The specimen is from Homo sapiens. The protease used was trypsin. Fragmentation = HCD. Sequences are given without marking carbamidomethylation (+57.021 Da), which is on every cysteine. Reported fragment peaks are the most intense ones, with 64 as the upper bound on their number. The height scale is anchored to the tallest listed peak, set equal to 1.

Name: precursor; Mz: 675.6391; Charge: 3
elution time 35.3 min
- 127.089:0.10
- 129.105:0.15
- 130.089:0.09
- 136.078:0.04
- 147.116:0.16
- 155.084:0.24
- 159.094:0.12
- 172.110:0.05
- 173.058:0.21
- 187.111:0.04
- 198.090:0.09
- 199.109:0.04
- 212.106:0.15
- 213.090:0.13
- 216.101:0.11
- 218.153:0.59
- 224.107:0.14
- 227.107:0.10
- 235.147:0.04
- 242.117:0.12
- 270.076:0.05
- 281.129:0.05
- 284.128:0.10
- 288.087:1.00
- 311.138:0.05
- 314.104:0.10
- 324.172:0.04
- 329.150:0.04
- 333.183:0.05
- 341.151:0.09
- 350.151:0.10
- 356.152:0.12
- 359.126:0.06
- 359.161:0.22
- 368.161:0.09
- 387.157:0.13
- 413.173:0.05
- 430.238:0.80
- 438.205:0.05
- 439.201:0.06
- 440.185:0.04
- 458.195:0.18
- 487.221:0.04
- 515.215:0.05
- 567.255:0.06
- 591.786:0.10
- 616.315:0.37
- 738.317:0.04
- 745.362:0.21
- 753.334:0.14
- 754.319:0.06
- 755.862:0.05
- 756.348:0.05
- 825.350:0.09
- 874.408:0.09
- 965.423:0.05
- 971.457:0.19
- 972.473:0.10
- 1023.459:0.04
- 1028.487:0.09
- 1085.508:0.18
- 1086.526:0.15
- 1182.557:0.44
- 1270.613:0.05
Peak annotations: 147.116 is y_1 | 218.153 is y_2 | 333.183 is y_3 | 430.238 is y_4 | 616.315 is y_5 | 745.362 is y_6 | 874.408 is y_7 | 971.457 is y_8 | 1028.487 is y_9 | 1085.508 is y_10 | 1182.557 is y_11 | 591.786 is y_11 2+ | 755.862 is y_15 2+ | 173.058 is b_2 | 288.087 is b_3 | 387.157 is b_4 | 458.195 is b_5 | 515.215 is b_6 | 129.105 is y_1-H2O | 130.089 is y_1-NH3 | 270.076 is b_3-H2O | 440.185 is b_5-H2O | 738.317 is b_9-H2O | 825.350 is b_10-H2O | 359.161 is a_4 | 487.221 is a_6 | 127.089 is int. GP-CO | 155.084 is int. GP | 199.109 is int. PE-CO | 212.106 is int. GPG | 213.090 is int. PD | 224.107 is int. PGS-H2O | 227.107 is int. PE | 242.117 is int. PGS | 284.128 is int. GPE | 329.150 is int. PGSS | 341.151 is int. GGPE | 356.152 is int. PEE | 413.173 is int. GPEE | 438.205 is int. PGGPE | 754.319 is int. PEEWPD | 159.094 is W immonium
Proposed peptides:
1. DGDVAGPGSSPGGPEEWPDAK, 0.99
Modified residues: none | Formula: C86H125N23O34 | Theoretical neutral mass: 2023.8759 Da | Cleavages seen: 16 of 20 | Protein: Ras-like protein family member 10A (RASL10A, Q92737) | Protein positions: 59-79 | Taxon: Homo sapiens | Order not fixed by the main ion series: D1-G2, P7-S10